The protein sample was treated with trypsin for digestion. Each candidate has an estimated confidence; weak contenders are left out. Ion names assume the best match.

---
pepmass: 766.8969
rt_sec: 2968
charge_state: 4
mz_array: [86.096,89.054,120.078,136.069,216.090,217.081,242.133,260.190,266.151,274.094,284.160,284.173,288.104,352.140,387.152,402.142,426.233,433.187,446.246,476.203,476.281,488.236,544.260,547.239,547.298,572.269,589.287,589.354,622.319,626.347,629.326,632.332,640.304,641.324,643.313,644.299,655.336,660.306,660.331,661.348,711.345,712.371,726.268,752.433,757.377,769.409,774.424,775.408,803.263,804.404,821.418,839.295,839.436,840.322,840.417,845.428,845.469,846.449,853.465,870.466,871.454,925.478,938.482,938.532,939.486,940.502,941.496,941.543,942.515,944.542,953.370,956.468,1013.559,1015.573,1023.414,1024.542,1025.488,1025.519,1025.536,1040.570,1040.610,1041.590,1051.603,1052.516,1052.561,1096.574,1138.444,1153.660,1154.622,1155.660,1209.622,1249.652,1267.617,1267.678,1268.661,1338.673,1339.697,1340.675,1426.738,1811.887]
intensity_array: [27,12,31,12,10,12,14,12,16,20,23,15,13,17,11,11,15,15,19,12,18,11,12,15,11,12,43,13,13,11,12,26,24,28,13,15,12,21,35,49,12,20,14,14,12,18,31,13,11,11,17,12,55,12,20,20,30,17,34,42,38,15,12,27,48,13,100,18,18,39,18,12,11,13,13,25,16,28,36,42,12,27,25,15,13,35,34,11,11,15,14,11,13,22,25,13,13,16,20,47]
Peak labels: 284.173 y2 | 641.324 y5 | 712.371 y6 | 840.417 y8 | 939.486 y9 | 1052.561 y10 | 1268.661 y12 | 1339.697 y13 | 1426.738 y14 | 821.418 y17^2 | 956.468 y20^2 | 1154.622 y24^2 | 660.331 b6 | 757.377 b7 | 870.466 b8 | 941.496 b9 | 1040.570 b10 | 1153.660 b11 | 661.348 y13-H2O^2 | 643.313 b6-NH3 | 426.233 int TNLP | 86.096 L/I immonium
Top candidate: APYTNLPIAVLVNGGSASASEIVAGALQ[Deamidated]DHK - 90%
Modifications: deamidation on Q28
Elemental formula: C135H218N36O45
Matched intensity: 29%
Backbone bonds with an ion: 16 of 30
Measured neutral mass: 3063.558 Da